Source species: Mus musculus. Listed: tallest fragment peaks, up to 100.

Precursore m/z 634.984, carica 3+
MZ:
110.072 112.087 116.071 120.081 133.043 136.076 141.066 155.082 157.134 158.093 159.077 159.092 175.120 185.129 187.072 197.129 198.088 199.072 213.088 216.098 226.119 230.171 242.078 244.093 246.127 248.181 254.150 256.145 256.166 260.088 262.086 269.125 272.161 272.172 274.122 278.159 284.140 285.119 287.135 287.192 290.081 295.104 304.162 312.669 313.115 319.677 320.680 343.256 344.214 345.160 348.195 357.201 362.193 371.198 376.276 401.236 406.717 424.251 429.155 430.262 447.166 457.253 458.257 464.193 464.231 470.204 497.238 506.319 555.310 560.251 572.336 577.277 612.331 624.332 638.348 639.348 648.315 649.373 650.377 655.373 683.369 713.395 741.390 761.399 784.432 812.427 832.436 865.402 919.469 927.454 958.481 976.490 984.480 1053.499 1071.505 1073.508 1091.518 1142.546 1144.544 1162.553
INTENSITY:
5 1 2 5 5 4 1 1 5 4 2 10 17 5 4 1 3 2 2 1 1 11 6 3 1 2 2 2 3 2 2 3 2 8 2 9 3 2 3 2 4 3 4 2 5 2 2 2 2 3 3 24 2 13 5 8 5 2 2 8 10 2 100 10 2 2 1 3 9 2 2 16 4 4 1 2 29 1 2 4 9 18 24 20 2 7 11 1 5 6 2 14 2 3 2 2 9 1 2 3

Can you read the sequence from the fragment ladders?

The precursor ion at m/z 634.984 carries charge 3+, so its neutral mass is 1901.930 Da.

y ions in order from the C-terminus, measured from water plus a proton (19.018):
y1 175.120: +156.102 = R
y2 304.162: +129.042 = a mass that would fit E
y3 464.193: +160.031 = C(+57.02)
y4 577.277: +113.084 = L/I
y5 648.315: +71.038 = A
y6 761.399: +113.084 = L/I
y7 832.436: +71.037 = A
y8 919.469: +87.033 = S
y9 976.490: +57.021 = G
y10 1091.518: +115.028 = a mass that would fit D
y11 1162.553: +71.035 = A
Gap from the last y ion to MH+: 740.38 = a stretch that the mass alone does not identify

b ladder, starting at 1.007 for a proton, read from the N-terminus:
b1 287.192: +286.185 = G with the terminal +229.16
b2 344.214: +57.022 = G
b3 401.236: +57.022 = G
b4 458.257: +57.021 = G
b5 555.310: +97.053 = P
b6 741.390: +186.080 = W
b7 812.427: +71.037 = A
b8 927.454: +115.027 = a mass that would fit D
b9 984.480: +57.026 = G
b10 1071.505: +87.025 = S
b11 1142.546: +71.041 = A

From these steps alone: [+229.1629]-GGGGPWA<115.027>GSALALC[+57.0215]<129.042>R. L = Leu or Ile.

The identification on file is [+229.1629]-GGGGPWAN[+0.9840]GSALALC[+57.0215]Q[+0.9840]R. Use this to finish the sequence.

115.027: N[+0.9840], 115.027 by calculation
129.042: Q[+0.9840], 129.043 by calculation
Whole peptide: calculated 1901.926 Da, measured 1901.930.

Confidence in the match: confident, 99%
Explained peaks:
458.26: b4
648.32: y5
741.39: b6
761.40: y6
713.40: a6
175.12: y1
577.28: y4
976.49: y9
832.44: y7
230.17: tag ion
159.09: imm W
447.17: y3-17
464.19: y3
555.31: b5
1091.52: y10
401.24: b3
430.26: a4
812.43: b7
927.45: b8
242.08: internal N[+0.9840]GS-18
133.04: imm C(cam)
919.47: y8
185.13: internal AL
157.13: internal AL-28
304.16: y2
290.08: internal C[+57.0215]Q[+0.9840]
187.07: internal AN[+0.9840]
158.09: y1-17
284.14: internal PW
287.14: y2-17
1053.50: b10-18
198.09: internal GSA-18
269.13: internal GGGP
1162.55: y11
345.16: internal ALC[+57.0215]
244.09: internal AN[+0.9840]G
256.17: internal ALA
1071.51: b10
784.43: a7
984.48: b9
159.08: internal SA
256.15: internal PW-28
262.09: internal C[+57.0215]Q[+0.9840]-28
344.21: b2
560.25: y4-17
287.19: b1
274.12: internal LC[+57.0215]
1144.54: y11-18
958.48: y9-18
260.09: internal N[+0.9840]GS
254.15: internal SAL-18
470.20: internal PWAN[+0.9840]
272.16: internal SAL
1073.51: y10-18
1142.55: b11
246.13: internal LC[+57.0215]-28
216.10: internal GSA
141.07: internal SA-18
155.08: internal GP
112.09: imm R-17